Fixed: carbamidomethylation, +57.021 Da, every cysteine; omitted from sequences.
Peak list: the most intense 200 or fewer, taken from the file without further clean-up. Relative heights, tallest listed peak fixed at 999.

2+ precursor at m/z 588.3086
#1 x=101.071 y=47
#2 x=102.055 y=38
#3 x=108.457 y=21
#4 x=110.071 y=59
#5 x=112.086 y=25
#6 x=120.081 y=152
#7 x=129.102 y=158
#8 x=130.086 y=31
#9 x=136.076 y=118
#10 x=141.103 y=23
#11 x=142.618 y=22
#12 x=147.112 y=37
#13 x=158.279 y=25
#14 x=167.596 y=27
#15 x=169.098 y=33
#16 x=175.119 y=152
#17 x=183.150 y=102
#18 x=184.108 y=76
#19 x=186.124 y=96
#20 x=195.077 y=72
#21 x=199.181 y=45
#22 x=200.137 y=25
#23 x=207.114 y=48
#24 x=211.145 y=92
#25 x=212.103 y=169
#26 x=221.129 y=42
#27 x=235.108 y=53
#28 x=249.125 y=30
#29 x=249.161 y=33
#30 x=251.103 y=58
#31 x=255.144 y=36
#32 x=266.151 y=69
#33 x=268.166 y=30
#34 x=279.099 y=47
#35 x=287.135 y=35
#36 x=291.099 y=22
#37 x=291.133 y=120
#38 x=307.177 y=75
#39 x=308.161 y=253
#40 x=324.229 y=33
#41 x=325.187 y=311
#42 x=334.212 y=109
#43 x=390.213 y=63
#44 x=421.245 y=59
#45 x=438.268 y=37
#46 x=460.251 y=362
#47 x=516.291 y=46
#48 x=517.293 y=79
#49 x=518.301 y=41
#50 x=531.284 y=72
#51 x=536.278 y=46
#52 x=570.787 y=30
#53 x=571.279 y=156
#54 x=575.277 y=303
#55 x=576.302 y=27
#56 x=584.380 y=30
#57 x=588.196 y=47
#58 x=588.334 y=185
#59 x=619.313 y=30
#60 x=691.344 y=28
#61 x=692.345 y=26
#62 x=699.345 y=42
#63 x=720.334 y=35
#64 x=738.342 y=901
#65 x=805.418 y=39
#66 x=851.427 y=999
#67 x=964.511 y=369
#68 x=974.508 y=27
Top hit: NPLLYDGVER, confident
Molecular formula: C52H82N14O17
Calculated monoisotopic mass: 1174.5982 Da
Precursor error: +3.7 ppm
Intensity explained: 67%
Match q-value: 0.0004
Protein: Cytochrome b-c1 complex subunit 2, mitochondrial (QCR2, P07257)
Location: 157-166
Organism: Saccharomyces cerevisiae
Residues the ladder does not order: G7-E9
Explained peaks: 102.055 is Imm-E; 112.086 is Imm-R-NH3; 136.076 is Imm-Y; 175.119 is y1; 183.150 is internal PL-CO; 184.108 is a2; 195.077 is b2-NH3; 211.145 is internal PL; 212.103 is b2; 251.103 is internal YD-CO; 279.099 is internal YD; 287.135 is y2-NH3; 307.177 is b3-H2O; 308.161 is b3-NH3; 324.229 is internal PLL; 325.187 is b3; 421.245 is b4-NH3; 438.268 is b4; 460.251 is y4; 531.284 is y9++; 575.277 is y5; 720.334 is y6-H2O; 738.342 is y6; 851.427 is y7; 964.511 is y8

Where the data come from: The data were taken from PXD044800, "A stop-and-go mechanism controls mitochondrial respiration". The analysed material came from Saccharomyces cerevisiae. Proteins were subjected to digestion with trypsin. Data acquired on Orbitrap Exploris 480.